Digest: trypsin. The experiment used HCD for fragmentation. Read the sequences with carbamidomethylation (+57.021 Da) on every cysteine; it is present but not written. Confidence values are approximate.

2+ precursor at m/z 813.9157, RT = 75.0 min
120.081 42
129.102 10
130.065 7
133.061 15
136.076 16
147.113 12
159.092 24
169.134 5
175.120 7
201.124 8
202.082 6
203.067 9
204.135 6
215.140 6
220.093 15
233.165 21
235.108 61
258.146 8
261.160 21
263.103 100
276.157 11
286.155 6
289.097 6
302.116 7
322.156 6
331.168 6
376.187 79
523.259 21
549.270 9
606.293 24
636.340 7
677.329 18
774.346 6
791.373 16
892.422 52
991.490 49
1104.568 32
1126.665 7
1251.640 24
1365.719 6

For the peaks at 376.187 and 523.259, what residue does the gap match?
The spacing comes out at 147.072. That corresponds to phenylalanine (F), residue mass 147.068.

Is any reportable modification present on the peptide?
Nope.

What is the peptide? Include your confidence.
DFLFLVTNAGCIEK (prob. 99%)

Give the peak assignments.
147.113 → y1
276.157 → y2
549.270 → y4
606.293 → y5
677.329 → y6
791.373 → y7
892.422 → y8
991.490 → y9
1104.568 → y10
1251.640 → y11
263.103 → b2
376.187 → b3
523.259 → b4
636.340 → b5
129.102 → y1-H2O
258.146 → y2-H2O
774.346 → y7-NH3
235.108 → a2
201.124 → int VT
233.165 → int FL-CO
261.160 → int FL
289.097 → int AGC
120.081 → immonium F

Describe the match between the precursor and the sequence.
Theory gives m/z 813.9134; the error is then +2.8 ppm.

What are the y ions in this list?
y1, y2, y4, y5, y6, y7, y8, y9, y10 and y11.

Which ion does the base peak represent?
The signal at m/z 263.103 is annotated b2: the first 2 residues (DF), charge 1+.